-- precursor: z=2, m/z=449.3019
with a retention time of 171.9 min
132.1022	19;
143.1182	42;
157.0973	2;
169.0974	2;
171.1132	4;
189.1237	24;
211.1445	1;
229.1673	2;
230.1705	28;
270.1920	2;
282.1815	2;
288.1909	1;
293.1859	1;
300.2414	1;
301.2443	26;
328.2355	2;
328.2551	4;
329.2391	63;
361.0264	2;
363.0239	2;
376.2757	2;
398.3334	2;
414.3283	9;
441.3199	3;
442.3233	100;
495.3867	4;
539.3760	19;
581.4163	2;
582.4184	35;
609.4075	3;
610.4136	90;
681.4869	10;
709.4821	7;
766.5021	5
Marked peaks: y1+ = 132.1022, internal-VG = 157.0973, internal-PA = 169.0974, y2-H2O+ = 171.1132, y2+ = 189.1237, internal-LP = 211.1445, whole tag = 230.1705, internal-LPA = 282.1815, y3+ = 288.1909, a1+ = 301.2443, b1+ = 329.2391, a2+ = 414.3283, b2+ = 442.3233, b3+ = 539.3760, a4+ = 582.4184, b4+ = 610.4136, a5+ = 681.4869, b5+ = 709.4821, b6+ = 766.5021
Peptide call: [TMT6plex]-VLPAVGI
Certainty: confident
Also possible: none close
Calculated monoisotopic mass: 896.5898 Da | Cleavages seen: 6 of 6 | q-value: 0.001 | From protein: Mitochondrial adenyl nucleotide antiporter SLC25A24 (SLC25A24, Q6NUK1) | Species: Homo sapiens | Observed mass: 896.589 Da

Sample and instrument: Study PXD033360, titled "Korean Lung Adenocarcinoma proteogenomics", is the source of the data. In terms of species, the sample is from Homo sapiens. Sample conditions: material: lung tissue; clinical group: never-smoker lung adenocarcinoma without EGFR or ALK alteration; extract: tryptic peptides, high-pH reversed-phase fraction, global proteome; fraction: 18. Digestion protease: trypsin. Run on Q Exactive, fragmented with HCD.